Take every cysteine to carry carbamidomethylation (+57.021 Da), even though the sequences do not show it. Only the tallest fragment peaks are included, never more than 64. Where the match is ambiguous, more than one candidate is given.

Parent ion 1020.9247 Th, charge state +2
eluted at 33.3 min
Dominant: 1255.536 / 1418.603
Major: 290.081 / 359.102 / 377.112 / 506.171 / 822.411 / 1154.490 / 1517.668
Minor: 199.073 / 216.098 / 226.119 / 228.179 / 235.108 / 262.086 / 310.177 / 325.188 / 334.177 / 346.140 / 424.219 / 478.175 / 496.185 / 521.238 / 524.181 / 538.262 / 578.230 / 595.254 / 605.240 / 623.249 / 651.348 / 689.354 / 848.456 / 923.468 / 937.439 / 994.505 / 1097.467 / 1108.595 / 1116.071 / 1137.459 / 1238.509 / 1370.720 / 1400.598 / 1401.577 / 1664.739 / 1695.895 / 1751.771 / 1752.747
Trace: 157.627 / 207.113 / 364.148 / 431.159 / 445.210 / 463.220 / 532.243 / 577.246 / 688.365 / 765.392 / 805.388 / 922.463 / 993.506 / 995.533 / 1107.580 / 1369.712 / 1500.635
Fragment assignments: 310.177 (y2), 424.219 (y3), 538.262 (y4), 651.348 (y5), 765.392 (y6), 822.411 (y7), 937.439 (y8), 1097.467 (y9), 1154.490 (y10), 1255.536 (y11), 1418.603 (y12), 1517.668 (y13), 1664.739 (y14), 1751.771 (y15), 290.081 (b2), 377.112 (b3), 524.181 (b4), 623.249 (b5), 521.238 (y4-17), 805.388 (y7-17), 1137.459 (y10-17), 1238.509 (y11-17), 1400.598 (y12-18), 1401.577 (y12-17), 1500.635 (y13-17), 359.102 (b3-18), 506.171 (b4-18), 605.240 (b5-18), 262.086 (a2), 496.185 (a4), 595.254 (a5), 207.113 (internal-SF-28), 235.108 (internal-SF), 334.177 (internal-SFV), 346.140 (internal-ESF-18), 364.148 (internal-ESF), 463.220 (internal-ESFV)
Candidates, best first:
1. CESFVYTGCDGNLNNYK (confidence 99%)
Formula: C86H125N23O31S2
Precursor mass error: -0.2 ppm
Explained intensity: 83%
Backbone bonds with an ion: 14 of 16
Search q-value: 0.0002
Protein: Serine peptidase inhibitor, Kunitz type 4 (SPINT4, A0A5F5PRM3)
Protein's organism: Equus caballus
Observed mass: 2039.835 Da
Residues the ladder does not order: C1-E2, Y16-K17

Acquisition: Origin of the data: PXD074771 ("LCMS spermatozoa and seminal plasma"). Material from Equus caballus was analysed. Sample details: material: seminal plasma. The peptides result from digestion with trypsin. The peptide ions were fragmented by HCD; the mass spectrometer was Q Exactive HF.